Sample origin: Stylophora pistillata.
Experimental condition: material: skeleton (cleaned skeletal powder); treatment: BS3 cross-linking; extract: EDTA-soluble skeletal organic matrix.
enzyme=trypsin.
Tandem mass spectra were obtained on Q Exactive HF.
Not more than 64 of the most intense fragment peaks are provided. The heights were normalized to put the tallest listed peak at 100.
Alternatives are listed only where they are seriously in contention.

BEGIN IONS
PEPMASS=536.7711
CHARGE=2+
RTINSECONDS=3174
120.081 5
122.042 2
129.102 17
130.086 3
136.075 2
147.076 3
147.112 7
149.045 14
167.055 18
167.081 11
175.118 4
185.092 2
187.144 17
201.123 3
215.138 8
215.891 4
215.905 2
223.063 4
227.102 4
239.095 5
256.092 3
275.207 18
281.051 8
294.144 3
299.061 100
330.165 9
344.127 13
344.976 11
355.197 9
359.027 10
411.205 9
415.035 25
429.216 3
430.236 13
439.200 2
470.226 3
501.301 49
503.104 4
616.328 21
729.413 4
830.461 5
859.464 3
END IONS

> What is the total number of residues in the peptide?
It has 9 residues.

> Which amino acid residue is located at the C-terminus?
K (lysine).

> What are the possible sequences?
(-17.03)-QMTIDPEKK
Confidence: confident

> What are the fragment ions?
129.10 is y(1)-H2O, 130.09 is y(1)-NH3, 147.11 is y(1), 275.21 is y(2), 330.17 is internal TID, 344.13 is b(3), 355.20 is internal PEK, 439.20 is b(4)-H2O, 470.23 is internal DPEK, 501.30 is y(4), 616.33 is y(5), 729.41 is y(6), 830.46 is y(7)

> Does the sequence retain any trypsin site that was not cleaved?
1 altogether: after K8.

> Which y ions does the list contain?
y1, y2, y4, y5, y6 and y7.